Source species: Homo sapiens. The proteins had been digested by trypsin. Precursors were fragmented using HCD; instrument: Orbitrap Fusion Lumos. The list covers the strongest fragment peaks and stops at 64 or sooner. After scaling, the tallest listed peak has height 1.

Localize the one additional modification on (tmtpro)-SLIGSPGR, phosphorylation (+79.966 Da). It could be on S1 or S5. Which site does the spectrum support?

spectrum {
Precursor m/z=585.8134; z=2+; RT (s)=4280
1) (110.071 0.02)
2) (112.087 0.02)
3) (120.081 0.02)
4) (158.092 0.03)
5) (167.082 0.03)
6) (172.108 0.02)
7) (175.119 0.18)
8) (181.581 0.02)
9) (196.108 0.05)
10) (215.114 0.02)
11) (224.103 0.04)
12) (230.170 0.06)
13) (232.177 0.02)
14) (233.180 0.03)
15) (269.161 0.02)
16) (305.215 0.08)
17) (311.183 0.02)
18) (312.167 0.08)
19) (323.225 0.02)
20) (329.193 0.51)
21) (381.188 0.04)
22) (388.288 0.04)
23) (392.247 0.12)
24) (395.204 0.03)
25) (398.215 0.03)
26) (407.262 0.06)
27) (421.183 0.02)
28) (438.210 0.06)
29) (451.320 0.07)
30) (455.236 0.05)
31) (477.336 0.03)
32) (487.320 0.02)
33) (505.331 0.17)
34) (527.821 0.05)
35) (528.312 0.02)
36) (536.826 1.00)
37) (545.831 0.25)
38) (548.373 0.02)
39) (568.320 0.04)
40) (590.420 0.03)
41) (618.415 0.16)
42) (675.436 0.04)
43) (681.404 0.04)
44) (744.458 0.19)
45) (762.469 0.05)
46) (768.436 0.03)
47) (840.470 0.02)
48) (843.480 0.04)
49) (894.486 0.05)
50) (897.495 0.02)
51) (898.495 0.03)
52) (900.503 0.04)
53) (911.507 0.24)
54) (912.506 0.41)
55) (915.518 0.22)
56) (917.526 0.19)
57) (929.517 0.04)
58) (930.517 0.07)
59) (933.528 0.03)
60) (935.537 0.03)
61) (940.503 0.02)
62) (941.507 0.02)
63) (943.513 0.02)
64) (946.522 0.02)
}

S5, not S1, is consistent with b1 at 392.247, b2 at 505.331 and b3 at 618.415. S5 bears the modification, and the peptide is (tmtpro)-SLIGS(ph)PGR.

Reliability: almost certain
Explained peaks:
ion	m/z
immonium R-NH3	112.087
y1-NH3	158.092
y1	175.119
y2-NH3	215.114
tag ion	305.215
y3-H2O	311.183
y3-NH3	312.167
y3	329.193
y7-H2O++	381.188
b1	392.247
y4-H3PO4	398.215
y5-H3PO4	455.236
a2	477.336
b2-H2O	487.320
b2	505.331
prec-H3PO4++	536.826
y6-H3PO4	568.320
a3	590.420
b3	618.415
b4	675.436
y7-H3PO4	681.404
b5-H3PO4	744.458